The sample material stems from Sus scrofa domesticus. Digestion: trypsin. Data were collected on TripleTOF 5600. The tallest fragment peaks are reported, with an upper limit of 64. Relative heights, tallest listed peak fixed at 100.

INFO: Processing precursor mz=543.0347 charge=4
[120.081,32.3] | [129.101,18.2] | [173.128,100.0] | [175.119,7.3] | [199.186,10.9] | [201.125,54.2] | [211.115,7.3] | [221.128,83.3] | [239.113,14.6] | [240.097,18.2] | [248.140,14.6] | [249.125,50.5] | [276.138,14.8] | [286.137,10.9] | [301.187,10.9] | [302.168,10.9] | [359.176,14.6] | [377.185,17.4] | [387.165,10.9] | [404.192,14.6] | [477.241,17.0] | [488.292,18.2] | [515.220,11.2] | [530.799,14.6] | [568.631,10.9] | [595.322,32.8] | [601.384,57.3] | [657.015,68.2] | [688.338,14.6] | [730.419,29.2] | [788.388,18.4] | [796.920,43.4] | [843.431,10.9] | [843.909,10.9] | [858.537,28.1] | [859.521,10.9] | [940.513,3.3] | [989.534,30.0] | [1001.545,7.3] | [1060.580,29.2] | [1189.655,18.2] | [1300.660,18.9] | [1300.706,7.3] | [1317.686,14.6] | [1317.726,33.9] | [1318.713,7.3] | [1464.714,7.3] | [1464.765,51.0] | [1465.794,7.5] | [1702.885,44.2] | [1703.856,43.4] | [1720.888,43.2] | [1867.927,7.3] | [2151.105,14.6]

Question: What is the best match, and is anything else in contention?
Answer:
* TVTFQQFQEAMKELGQKR, 0.99

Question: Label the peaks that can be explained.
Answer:
ion	m/z
F immonium	120.081
a2	173.128
y1	175.119
b2	201.125
internal TF-CO	221.128
internal TF	249.125
y5++	301.187
b3	302.168
internal FQQ	404.192
y4	488.292
y9++	530.799
y10++	595.322
y5	601.384
y16+++	657.015
b6-NH3	688.338
y6	730.419
y13-NH3++	788.388
y13++	796.920
y9	1060.580
y10	1189.655
y11-NH3	1300.660
y11	1317.686
y12	1464.765
y14-H2O	1702.885
y14-NH3	1703.856
y14	1720.888
y15	1867.927

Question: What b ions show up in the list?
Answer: b2 and b3.

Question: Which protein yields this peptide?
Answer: Tubulin polymerization promoting protein family member 2 (TPPP2, A0A8D0QLY7), residues 64 to 81.